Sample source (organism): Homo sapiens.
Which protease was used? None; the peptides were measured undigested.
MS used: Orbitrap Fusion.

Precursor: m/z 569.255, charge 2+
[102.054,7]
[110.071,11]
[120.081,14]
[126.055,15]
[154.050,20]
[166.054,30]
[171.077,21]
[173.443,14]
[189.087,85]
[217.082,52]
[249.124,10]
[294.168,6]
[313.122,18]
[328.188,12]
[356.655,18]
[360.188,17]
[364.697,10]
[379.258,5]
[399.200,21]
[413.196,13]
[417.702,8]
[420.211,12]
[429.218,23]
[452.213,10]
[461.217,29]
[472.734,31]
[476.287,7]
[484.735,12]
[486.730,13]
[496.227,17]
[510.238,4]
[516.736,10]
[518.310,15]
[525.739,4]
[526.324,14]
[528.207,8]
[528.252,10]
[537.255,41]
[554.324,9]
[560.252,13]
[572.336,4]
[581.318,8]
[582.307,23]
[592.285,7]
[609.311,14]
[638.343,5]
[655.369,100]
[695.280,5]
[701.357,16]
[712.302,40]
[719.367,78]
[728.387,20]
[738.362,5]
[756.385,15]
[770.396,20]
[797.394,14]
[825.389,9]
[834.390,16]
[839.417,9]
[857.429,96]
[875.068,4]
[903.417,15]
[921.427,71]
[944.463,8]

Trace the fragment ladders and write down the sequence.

Precursor: m/z 569.255; charge: 2+; neutral mass: 1136.495 Da.

In the y series, reading runs from the C-terminus and begins at water plus a proton (19.018):
y1 166.054: +147.036 = M(+15.99)
y2 313.122: +147.068 = F
y4 582.307: +269.185 = tentatively L/I + R, order unknown
y5 719.367: +137.060 = H
y6 834.390: +115.023 = D
y7 921.427: +87.037 = S
Remaining mass between the last y ion and MH+: 216.08 = tentatively C + L/I, or D + T, or E + S, order unknown

b ladder, starting at 1.007 for a proton, read from the N-terminus:
b2 217.082: +216.075 = tentatively C + L/I, or D + T, or E + S, order unknown
b(n) 712.302: +495.220 = a stretch that the mass alone does not identify
b(n) 825.389: +113.087 = L/I
Subtract the last b ion from the whole peptide (MH+, less water): 294.10 = tentatively F + M(+15.99), or M + Y, order unknown

Across the two ladders, b 712.302 to the complement of y 582.307: 156.10 = R

Putting the steps together: {216.075}SDHRLFM[Oxidation]. This is not a full sequence. Mass does not tell L from I, so L stands for either.

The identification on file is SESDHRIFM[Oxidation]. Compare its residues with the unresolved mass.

- SE: calculated 216.075, observed 216.075
Calculated mass 1136.492 Da; observed 1136.495 Da.

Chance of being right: 99%
Marked peaks: y1 166.054, y2 313.122, y4 582.307, y5 719.367, y5^2 360.188, y6 834.390, y6^2 417.702, y7 921.427, y7^2 461.217, y8^2 525.739, b2 217.082, b6 712.302, b6^2 356.655, b7 825.389, b7^2 413.196, b8^2 486.730, y2-CH4SO 249.124, y4-CH4SO 518.310, y5-CH4SO 655.369, y5-CH4SO^2 328.188, y6-CH4SO 770.396, y7-CH4SO 857.429, y7-H2O 903.417, y7-CH4SO^2 429.218, y7-H2O^2 452.213, y8-H2O^2 516.736, b6-NH3 695.280, a2 189.087, a7 797.394, precursor-CH4SO^2 537.255, precursor-H2O^2 560.252, int. HR 294.168, int. SDHR 496.227, int. HRIF 554.324, E immonium 102.054, H immonium 110.071, F immonium 120.081